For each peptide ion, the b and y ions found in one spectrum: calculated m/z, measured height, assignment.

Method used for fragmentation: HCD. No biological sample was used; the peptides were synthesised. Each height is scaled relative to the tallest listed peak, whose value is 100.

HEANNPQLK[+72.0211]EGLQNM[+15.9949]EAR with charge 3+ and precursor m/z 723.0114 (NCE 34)
175.119: 30 = y1, 246.156: 16 = y2, 267.109: 22 = b2, 283.620: 3 = b5++, 332.146: 35 = b6++, 338.146: 6 = b3, 375.199: 8 = y3, 382.671: 2 = y6++
396.175: 7 = b7++, 452.189: 12 = b4, 452.717: 5 = b8++, 522.234: 9 = y4, 552.775: 4 = b9++, 566.232: 100 = b5, 632.304: 3 = y10++, 636.277: 28 = y5
663.284: 6 = b6, 764.336: 29 = y6, 791.343: 45 = b7, 801.401: 4 = y13++, 877.420: 14 = y7, 904.427: 54 = b8, 934.441: 60 = y8, 1015.484: 10 = y17++
1063.484: 48 = y9, 1104.543: 12 = b9, 1233.586: 5 = b10, 1263.600: 29 = y10, 1290.607: 10 = b11, 1376.684: 14 = y11

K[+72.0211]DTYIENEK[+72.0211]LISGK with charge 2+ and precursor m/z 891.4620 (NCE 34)
147.113: 27 = y1, 204.134: 29 = y2, 291.166: 89 = y3, 316.150: 74 = b2, 404.250: 45 = y4, 417.198: 100 = b3, 517.334: 31 = y5, 580.261: 12 = b4
693.345: 6 = b5, 717.451: 24 = y6, 846.493: 11 = y7, 960.536: 32 = y8, 1089.579: 63 = y9, 1202.663: 48 = y10, 1365.726: 16 = y11, 1466.774: 16 = y12
1581.801: 8 = y13

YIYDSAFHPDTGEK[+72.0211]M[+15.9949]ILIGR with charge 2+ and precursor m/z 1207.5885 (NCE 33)
175.119: 25 = y1, 232.140: 28 = y2, 277.155: 29 = b2, 345.224: 17 = y3, 458.309: 14 = y4, 555.245: 8 = b4, 571.393: 9 = y5, 642.277: 7 = b5
713.314: 24 = b6, 777.901: 7 = y13++, 860.383: 9 = b7, 918.544: 7 = y7, 930.470: 9 = y16++, 997.441: 44 = b8, 1069.515: 8 = y18++, 1205.656: 21 = y10
1209.521: 6 = b10, 1320.683: 7 = y11, 1417.736: 100 = y12, 1554.794: 24 = y13, 1701.863: 10 = y14

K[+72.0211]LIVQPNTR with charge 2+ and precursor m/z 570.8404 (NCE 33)
175.119: 7 = y1, 276.167: 1 = y2, 314.207: 38 = b2, 390.210: 1 = y3, 414.240: 1 = y7++, 427.292: 27 = b3, 487.262: 38 = y4, 526.360: 3 = b4
615.321: 28 = y5, 654.419: 1 = b5, 714.389: 66 = y6, 827.473: 100 = y7, 940.557: 22 = y8

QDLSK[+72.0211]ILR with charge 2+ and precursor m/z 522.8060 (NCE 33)
175.119: 37 = y1, 244.093: 16 = b2, 288.203: 33 = y2, 301.205: 4 = y4++, 344.721: 8 = y5++, 357.177: 4 = b3, 379.208: 1 = b6++, 401.263: 2 = y6++
401.287: 52 = y3, 444.209: 2 = b4, 601.403: 45 = y4, 688.435: 100 = y5, 801.519: 52 = y6, 870.493: 2 = b7, 916.546: 24 = y7

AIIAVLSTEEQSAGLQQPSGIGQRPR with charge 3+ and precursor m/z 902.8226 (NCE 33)
175.119: 5 = y1, 185.128: 34 = b2, 272.172: 6 = y2, 298.213: 33 = b3, 307.180: 2 = y5++, 369.250: 34 = b4, 468.318: 18 = b5, 484.275: 7 = y9++
548.305: 2 = y10++, 581.402: 3 = b6, 612.334: 1 = y11++, 668.876: 1 = y12++, 697.387: 6 = y13++, 732.905: 6 = y14++, 776.421: 9 = y15++, 840.450: 11 = y16++
904.972: 23 = y17++, 967.543: 3 = y9, 969.493: 18 = y18++, 1020.017: 37 = y19++, 1063.533: 100 = y20++, 1095.602: 2 = y10, 1120.075: 95 = y21++, 1169.609: 41 = y22++
1205.128: 46 = y23++, 1261.670: 21 = y24++, 1393.766: 2 = y13

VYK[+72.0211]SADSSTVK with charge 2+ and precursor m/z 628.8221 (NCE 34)
147.113: 8 = y1, 246.181: 5 = y2, 263.139: 9 = b2, 347.229: 6 = y3, 434.261: 5 = y4, 463.255: 14 = b3, 497.756: 14 = y9++, 521.293: 18 = y5
550.287: 1 = b4, 579.288: 9 = y10++, 636.320: 11 = y6, 707.357: 23 = y7, 794.389: 100 = y8, 994.505: 62 = y9, 1157.568: 7 = y10

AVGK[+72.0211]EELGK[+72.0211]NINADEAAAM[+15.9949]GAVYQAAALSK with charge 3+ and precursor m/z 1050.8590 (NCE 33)
147.113: 61 = y1, 171.113: 31 = b2, 228.134: 29 = b3, 234.145: 67 = y2, 347.229: 46 = y3, 418.266: 50 = y4, 428.250: 39 = b4, 489.303: 36 = y5
557.293: 18 = b5, 560.340: 47 = y6, 686.336: 32 = b6, 688.399: 22 = y7, 799.420: 26 = b7, 851.462: 100 = y8, 950.531: 40 = y9, 1021.568: 24 = y10
1056.557: 38 = b9, 1078.589: 78 = y11, 1170.600: 27 = b10, 1225.625: 32 = y12, 1283.684: 27 = b11, 1296.662: 25 = y13, 1297.642: 24 = y25++, 1367.699: 19 = y14

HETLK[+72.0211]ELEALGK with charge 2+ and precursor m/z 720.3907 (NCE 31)
147.113: 43 = y1, 204.134: 99 = y2, 267.109: 100 = b2, 315.695: 1 = y6++, 317.218: 46 = y3, 368.156: 20 = b3, 388.255: 35 = y4, 405.703: 11 = b6++
462.245: 11 = b7++, 481.241: 11 = b4, 517.298: 10 = y5, 526.767: 19 = b8++, 562.285: 14 = b9++, 618.827: 2 = b10++, 630.382: 8 = y6, 651.861: 3 = y11++
681.357: 27 = b5, 759.425: 13 = y7, 810.399: 30 = b6, 923.483: 17 = b7, 959.541: 16 = y8, 1052.526: 31 = b8, 1072.625: 11 = y9, 1123.563: 32 = b9
1173.672: 49 = y10, 1236.647: 12 = b10, 1293.668: 2 = b11, 1302.715: 24 = y11